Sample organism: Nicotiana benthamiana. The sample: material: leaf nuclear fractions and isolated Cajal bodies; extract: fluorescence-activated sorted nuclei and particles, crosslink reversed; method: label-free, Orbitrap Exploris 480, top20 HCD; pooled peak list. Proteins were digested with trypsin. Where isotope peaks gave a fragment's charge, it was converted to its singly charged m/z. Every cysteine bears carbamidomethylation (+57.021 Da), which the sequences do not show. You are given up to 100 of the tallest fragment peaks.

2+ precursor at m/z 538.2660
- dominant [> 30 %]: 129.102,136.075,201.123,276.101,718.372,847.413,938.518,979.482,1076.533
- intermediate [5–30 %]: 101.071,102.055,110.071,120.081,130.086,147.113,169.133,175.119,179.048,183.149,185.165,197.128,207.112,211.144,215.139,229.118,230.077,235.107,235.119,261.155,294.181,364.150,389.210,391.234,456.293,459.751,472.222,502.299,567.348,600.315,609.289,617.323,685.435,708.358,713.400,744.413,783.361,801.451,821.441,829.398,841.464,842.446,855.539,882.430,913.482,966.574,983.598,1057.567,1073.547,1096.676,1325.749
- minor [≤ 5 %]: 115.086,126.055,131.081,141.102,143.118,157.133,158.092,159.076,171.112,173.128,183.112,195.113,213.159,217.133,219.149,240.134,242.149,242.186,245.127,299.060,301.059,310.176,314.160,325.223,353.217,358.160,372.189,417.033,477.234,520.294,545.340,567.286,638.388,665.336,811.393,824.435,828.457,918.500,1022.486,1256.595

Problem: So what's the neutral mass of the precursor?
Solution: The m/z less the proton mass (1.00728), all multiplied by 2, is 1074.517 Da.

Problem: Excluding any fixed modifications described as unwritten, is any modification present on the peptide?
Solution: Nope.

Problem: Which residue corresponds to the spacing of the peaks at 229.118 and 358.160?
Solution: Difference 129.042, in line with glutamate (E) (residue mass 129.043).

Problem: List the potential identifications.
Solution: DLETDLQNK, firm, 99%

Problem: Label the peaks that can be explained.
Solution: y(1)+ at 147.113, y(2)+ at 261.155, y(3)+ at 389.210, y(4)+ at 502.299, y(5)+ at 617.323, y(6)+ at 718.372, y(7)+ at 847.413, b(2)+ at 229.118, b(3)+ at 358.160, y(1)-H2O+ at 129.102, y(1)-NH3+ at 130.086, y(3)-NH3+ at 372.189, y(7)-H2O+ at 829.398, a(2)+ at 201.123, immonium Q at 101.071, immonium E at 102.055

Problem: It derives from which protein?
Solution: Nuclear matrix constituent protein 1-like protein (LOC104222779, A0A1U7W597, Nicotiana sylvestris), residues 642 to 650; the same sequence is also encoded elsewhere (other genes: 2).

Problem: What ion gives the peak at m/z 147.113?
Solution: m/z 147.113: y(1)+, the last residue (K), charge 1+.